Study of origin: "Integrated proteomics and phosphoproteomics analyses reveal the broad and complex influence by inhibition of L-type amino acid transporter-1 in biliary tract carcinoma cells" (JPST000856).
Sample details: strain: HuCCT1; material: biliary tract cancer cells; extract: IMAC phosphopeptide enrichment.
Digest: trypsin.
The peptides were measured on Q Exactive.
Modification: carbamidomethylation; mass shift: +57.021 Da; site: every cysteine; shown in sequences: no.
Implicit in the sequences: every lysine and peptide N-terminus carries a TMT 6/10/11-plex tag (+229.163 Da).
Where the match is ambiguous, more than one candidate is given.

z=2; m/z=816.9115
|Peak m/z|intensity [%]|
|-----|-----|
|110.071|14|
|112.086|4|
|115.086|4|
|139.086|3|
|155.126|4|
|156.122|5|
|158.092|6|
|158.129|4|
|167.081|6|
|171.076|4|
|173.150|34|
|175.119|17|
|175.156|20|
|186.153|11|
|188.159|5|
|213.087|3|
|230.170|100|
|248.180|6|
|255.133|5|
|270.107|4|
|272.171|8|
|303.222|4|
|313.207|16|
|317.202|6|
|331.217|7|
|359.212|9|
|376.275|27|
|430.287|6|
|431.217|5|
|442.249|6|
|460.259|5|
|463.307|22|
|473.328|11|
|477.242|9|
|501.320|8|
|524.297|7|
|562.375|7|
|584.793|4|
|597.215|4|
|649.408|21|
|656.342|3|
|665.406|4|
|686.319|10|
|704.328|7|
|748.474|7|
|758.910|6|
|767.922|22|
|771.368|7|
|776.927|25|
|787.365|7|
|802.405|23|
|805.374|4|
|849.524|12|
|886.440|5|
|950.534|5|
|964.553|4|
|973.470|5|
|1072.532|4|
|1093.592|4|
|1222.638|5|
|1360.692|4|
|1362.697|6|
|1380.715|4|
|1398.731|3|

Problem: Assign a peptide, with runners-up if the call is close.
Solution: T(+79.97)EEDTVSVSK
Conf.: 99%

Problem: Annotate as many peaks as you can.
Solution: 230.170 -> intact tag, 376.275 -> y1, 442.249 -> b2-H3PO4, 463.307 -> y2, 562.375 -> y3, 649.408 -> y4, 686.319 -> b4-H3PO4, 748.474 -> y5, 767.922 -> prec-H3PO4++, 787.365 -> b5-H3PO4, 849.524 -> y6, 886.440 -> b6-H3PO4, 964.553 -> y7, 973.470 -> b7-H3PO4, 1072.532 -> b8-H3PO4, 1093.592 -> y8, 1222.638 -> y9

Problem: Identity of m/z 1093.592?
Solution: For m/z 1093.592, the assignment is y8: the last 8 residues (EDTVSVSK), charge 1+.